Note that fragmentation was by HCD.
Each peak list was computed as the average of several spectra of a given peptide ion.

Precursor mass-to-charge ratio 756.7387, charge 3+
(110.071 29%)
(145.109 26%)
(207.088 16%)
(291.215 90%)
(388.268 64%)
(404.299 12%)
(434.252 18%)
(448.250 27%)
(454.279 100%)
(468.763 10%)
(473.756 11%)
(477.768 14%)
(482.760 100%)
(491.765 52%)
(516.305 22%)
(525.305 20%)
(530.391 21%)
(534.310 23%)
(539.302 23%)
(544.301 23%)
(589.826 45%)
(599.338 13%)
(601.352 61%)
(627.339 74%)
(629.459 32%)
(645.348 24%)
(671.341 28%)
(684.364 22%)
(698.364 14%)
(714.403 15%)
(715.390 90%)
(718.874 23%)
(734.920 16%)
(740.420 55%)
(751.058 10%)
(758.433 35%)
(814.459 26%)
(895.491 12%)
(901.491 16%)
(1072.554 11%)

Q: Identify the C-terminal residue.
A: It is lysine (K).

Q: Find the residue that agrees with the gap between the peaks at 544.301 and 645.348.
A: The separation is 101.047, consistent with threonine (T) at residue mass 101.048.

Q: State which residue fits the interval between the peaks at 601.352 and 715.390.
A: The two peaks differ by 114.038; this matches asparagine (N), residue mass 114.043.

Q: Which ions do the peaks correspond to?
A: 110.071 -> imm. H, 145.109 -> cleaved tag, 291.215 -> y1, 448.250 -> b6^2, 454.279 -> y2, 482.760 -> b7-H2O^2, 491.765 -> b7^2, 516.305 -> a3, 539.302 -> b8-H2O^2, 544.301 -> b3, 589.826 -> b9-H2O^2, 601.352 -> y3, 627.339 -> b10^2, 645.348 -> b4, 684.364 -> b11^2, 698.364 -> y4-NH3, 715.390 -> y4, 718.874 -> b12-H2O^2, 740.420 -> b5-H2O, 751.058 -> p-NH3^3, 758.433 -> b5, 814.459 -> y5, 895.491 -> b6, 901.491 -> y6, 1072.554 -> y8

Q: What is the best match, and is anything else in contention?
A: [+144.1021]-VYHTLHSITGNSVNFYK[+144.1021]
Chance of being right: 0.99

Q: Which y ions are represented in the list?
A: y1, y2, y3, y4, y5, y6 and y8.

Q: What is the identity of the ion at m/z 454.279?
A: That's y2 at m/z 454.279, in other words the last 2 residues (YK), charge 1+.

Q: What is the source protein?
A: Cytoadherence-linked asexual protein 3.1 (CLAG3.1, O77310), residues 847 to 863.

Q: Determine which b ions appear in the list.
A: b3, b4, b5, b6, b7, b10 and b11.